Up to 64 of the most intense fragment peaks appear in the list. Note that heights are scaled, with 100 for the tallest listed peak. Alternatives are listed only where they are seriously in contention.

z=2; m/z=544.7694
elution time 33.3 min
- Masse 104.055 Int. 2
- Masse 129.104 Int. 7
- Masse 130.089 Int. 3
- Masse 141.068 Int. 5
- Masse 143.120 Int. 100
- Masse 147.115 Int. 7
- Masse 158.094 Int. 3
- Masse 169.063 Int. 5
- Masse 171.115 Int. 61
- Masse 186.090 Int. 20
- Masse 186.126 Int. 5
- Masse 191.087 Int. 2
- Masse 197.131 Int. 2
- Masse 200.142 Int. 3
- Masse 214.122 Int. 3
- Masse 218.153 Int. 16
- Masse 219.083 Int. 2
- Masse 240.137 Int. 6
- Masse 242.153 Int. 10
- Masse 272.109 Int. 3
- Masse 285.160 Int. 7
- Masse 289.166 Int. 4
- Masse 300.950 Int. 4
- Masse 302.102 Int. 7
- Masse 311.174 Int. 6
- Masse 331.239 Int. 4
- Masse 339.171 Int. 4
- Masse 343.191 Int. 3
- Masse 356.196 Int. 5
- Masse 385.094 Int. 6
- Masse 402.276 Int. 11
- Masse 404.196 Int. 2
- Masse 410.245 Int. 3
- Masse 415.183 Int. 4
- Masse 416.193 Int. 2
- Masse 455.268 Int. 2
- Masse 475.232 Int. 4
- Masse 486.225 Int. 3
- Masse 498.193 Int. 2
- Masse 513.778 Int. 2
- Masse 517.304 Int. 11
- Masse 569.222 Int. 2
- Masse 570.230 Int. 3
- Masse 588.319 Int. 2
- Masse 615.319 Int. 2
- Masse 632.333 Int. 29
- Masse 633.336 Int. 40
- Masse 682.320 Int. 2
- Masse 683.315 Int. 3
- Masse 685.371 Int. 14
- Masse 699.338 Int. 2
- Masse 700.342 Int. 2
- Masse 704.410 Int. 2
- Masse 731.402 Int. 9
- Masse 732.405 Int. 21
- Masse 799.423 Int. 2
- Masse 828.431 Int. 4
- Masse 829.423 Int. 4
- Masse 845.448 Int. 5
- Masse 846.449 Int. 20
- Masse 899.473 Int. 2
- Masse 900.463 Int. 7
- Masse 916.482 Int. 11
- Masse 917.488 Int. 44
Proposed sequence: MSANPIAN[+0.9840]GGR, probability 85%
Modifications: deamidation on N8 | Calculated mass: 1087.5080 Da | Precursor error: +14.9 ppm | Explained intensity: 7% | Cleavages seen: 7 of 10
Labelled peaks: y7 (685.371); y5 (475.232); y3 (289.166); y7++ (343.191); y1-NH3 (158.094); b3-H2O (272.109); imm M (104.055); y4 (404.196); y8 (799.423); a2 (191.087); b2 (219.083); y6 (588.319)

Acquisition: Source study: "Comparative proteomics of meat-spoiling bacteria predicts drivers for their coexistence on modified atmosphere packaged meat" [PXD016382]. Sample details: material: bacterial cells; medium: meat simulation medium; time: exponential growth phase. Enzyme: trypsin. Instrument used: Q Exactive HF-X. Fragmentation used: HCD.